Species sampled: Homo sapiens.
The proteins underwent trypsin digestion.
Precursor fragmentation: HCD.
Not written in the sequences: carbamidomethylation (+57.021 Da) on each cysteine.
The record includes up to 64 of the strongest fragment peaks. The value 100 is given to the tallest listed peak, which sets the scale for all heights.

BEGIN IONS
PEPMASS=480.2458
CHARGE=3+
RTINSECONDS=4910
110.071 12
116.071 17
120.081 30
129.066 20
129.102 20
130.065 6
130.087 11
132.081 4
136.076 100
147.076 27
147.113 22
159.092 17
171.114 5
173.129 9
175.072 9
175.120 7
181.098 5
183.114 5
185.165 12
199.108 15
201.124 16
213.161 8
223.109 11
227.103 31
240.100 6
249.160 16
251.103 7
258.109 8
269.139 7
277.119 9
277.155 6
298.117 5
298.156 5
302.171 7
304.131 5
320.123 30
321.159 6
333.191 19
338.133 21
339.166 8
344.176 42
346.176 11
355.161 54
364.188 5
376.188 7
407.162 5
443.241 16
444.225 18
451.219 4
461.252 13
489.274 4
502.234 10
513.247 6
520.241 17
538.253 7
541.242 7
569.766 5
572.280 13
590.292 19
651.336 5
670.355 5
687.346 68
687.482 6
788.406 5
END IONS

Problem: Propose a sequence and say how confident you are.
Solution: SSYLSLTPEQWK - very high

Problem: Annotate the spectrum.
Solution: 129.102: y1-H2O+; 130.087: y1-NH3+; 136.076: imm Y; 147.076: a2+; 147.113: y1+; 159.092: imm W; 171.114: internal-TP-CO; 173.129: internal-LS-CO; 175.072: b2+; 181.098: internal-TP-H2O; 183.114: internal-LS-H2O; 199.108: internal-TP; 201.124: internal-LS; 223.109: internal-SY-CO; 227.103: internal-PE; 240.100: internal-EQ-H2O; 249.160: internal-YL-CO; 251.103: internal-SY; 258.109: internal-EQ; 277.155: internal-YL; 302.171: internal-SLT; 320.123: b3-H2O+; 333.191: y2+; 338.133: b3+; 344.176: y5++; 346.176: internal-SYL-H2O; 355.161: internal-PEQ; 364.188: internal-SYL; 443.241: y3-H2O+; 444.225: y3-NH3+; 451.219: b4+; 461.252: y3+; 520.241: b5-H2O+; 538.253: b5+; 541.242: internal-PEQW; 572.280: y4-H2O+; 590.292: y4+; 651.336: b6+; 687.346: y5+

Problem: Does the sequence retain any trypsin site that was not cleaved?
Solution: No site was missed.